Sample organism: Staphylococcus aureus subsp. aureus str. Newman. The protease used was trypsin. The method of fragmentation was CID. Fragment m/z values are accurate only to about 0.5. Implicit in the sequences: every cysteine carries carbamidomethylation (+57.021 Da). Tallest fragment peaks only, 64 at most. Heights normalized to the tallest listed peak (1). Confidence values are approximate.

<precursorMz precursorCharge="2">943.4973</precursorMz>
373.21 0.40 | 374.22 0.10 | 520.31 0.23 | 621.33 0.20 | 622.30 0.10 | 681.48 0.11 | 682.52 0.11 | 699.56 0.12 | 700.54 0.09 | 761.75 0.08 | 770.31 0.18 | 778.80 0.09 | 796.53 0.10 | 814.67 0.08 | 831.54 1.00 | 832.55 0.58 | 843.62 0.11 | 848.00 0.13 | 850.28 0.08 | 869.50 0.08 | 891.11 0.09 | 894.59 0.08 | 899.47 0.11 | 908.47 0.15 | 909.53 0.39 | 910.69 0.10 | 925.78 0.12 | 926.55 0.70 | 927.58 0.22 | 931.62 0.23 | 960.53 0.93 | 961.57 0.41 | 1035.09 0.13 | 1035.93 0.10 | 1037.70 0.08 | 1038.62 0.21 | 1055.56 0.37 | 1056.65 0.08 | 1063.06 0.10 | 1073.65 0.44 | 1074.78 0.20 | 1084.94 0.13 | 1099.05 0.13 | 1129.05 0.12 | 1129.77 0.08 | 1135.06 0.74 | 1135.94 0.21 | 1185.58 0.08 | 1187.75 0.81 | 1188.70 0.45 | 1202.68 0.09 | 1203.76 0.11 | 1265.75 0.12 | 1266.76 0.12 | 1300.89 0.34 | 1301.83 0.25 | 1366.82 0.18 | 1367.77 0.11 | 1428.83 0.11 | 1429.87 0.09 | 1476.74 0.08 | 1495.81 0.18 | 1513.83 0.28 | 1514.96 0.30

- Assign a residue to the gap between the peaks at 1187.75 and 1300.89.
  The gap is 113.14, which matches leucine or isoleucine (L/I), residue mass 113.08.

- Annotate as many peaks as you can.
  y3 +PEK (373.21), y4 +F (520.31), y5 +T (621.33), y7 +PI (831.54), y8 +E (960.53), y9 +I (1073.65), y10 +N (1187.75), y11 +L (1300.89), y12 +Q (1428.83), y14^2 +EQ (843.62), b6 (699.56), b8 +NI (926.55), b9 +E (1055.56), b11 +PI (1265.75), b12 +T (1366.82), b13 +F (1513.83), y7-17 (814.67), b6-18 (681.48), b7-17 (796.53), b8-18 (908.47), b8-17 (909.53), b9-18 (1037.70), b9-17 (1038.62), b13-18 (1495.81), y3 M+1 (374.22), y5 M+1 (622.30), y7 M+1 (832.55), b8-17 M+1 (910.69), b8 M+1 (927.58), y8 M+1 (961.57), y9 M+1 (1074.78), y10 M+1 (1188.70), b11 M+1 (1266.76), y11 M+1 (1301.83), b12 M+1 (1367.77), y12 M+1 (1429.87), b13 M+1 (1514.96)

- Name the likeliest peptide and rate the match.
  SLEQQLNIEPITFPEK
Estimated probability: 99%

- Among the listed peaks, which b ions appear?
  b6, b8, b9, b11, b12 and b13.